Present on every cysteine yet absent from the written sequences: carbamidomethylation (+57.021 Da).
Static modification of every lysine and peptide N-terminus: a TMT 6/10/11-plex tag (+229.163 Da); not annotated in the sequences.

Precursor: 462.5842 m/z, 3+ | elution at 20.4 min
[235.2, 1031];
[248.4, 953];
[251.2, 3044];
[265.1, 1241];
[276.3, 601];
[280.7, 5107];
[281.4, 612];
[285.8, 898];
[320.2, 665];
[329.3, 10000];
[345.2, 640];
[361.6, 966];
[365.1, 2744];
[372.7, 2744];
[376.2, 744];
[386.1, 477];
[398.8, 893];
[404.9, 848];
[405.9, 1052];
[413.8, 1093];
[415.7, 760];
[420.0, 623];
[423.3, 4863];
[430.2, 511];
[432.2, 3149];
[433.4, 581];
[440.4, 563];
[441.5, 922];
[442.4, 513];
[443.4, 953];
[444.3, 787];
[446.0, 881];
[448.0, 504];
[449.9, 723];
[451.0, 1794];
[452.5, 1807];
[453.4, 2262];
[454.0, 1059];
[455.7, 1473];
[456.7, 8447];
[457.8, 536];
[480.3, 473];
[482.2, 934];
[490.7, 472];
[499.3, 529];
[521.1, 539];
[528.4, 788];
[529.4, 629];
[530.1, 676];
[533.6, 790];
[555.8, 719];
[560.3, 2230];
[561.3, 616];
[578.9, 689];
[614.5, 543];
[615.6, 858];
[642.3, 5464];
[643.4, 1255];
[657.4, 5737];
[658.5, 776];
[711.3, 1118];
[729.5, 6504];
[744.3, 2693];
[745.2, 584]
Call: DSPISPHFTR [near certain, 99%]
Mods: only the fixed ones
Formula: C59[13C]4H97N16[15N]O18
Precursor mass error: +0.4 ppm
Matched intensity: 60%
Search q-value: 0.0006
Protein match: Lipopolysaccharide-responsive and beige-like anchor protein (Lrba, Q9ESE1)
Protein positions: 978-987
Taxon: Mus musculus
What each peak is:
y5²⁺: 329.3
parent-H2O³⁺: 456.7
b5: 729.5
y5: 657.4
b4: 642.3
y3: 423.3
b2: 432.2
b5²⁺: 365.1
y6²⁺: 372.7
y6: 744.3
y4: 560.3
b4 isotope: 643.4
b6²⁺: 413.8
b7²⁺: 482.2
b6-H2O²⁺: 404.9
y5 isotope: 658.5
b8²⁺: 555.8
b1: 345.2
y4 isotope: 561.3
y2: 276.3
y6 isotope: 745.2
b2 isotope: 433.4

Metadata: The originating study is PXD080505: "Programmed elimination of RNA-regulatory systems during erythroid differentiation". Species in the dataset: Homo sapiens and Mus musculus. Experimental condition: material: sorted blood reticulocytes; method: TMT multiplexed, SPS-MS3 with FAIMS; fraction: BPRP fraction 01. The digest was prepared with trypsin. MS/MS fragmentation: CID. MS2 resolution: low (0.5 m/z tolerance).